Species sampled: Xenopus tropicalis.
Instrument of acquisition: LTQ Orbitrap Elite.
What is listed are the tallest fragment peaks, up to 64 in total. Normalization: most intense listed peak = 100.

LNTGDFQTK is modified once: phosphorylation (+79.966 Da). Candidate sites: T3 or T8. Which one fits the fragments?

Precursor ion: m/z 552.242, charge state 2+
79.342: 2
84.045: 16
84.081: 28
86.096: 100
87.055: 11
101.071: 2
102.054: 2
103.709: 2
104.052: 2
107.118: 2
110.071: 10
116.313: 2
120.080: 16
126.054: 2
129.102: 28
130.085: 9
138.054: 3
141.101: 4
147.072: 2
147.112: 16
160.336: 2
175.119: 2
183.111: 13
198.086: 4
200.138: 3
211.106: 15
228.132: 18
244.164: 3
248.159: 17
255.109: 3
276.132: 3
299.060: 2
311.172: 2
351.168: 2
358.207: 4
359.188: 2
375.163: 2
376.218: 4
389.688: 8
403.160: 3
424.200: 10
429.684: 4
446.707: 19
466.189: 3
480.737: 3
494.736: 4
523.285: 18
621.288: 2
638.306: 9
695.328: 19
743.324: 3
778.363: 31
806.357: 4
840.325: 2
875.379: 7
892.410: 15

Take y2 at 248.159, y4 at 523.285 and y6 at 695.328: this evidence fits T3 and not T8. Modification site T3, peptide LNT[Phospho]GDFQTK.

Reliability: 0.99
Fragment annotation:
ion	m/z
y1	147.112
y2	248.159
y3	376.218
y4	523.285
y5	638.306
y6	695.328
b2	228.132
y1-H2O	129.102
y1-NH3	130.085
y3-H2O	358.207
y3-NH3	359.188
y5-NH3	621.288
y7-H3PO4	778.363
y7-H3PO4^2	389.688
y8-H3PO4	892.410
y8-H3PO4^2	446.707
b2-NH3	211.106
b3-H3PO4	311.172
a2	200.138
FQ internal	276.132
imm Q-NH3	84.045
imm K-NH3	84.081
imm L/I	86.096
imm N	87.055
imm Q	101.071
imm F	120.080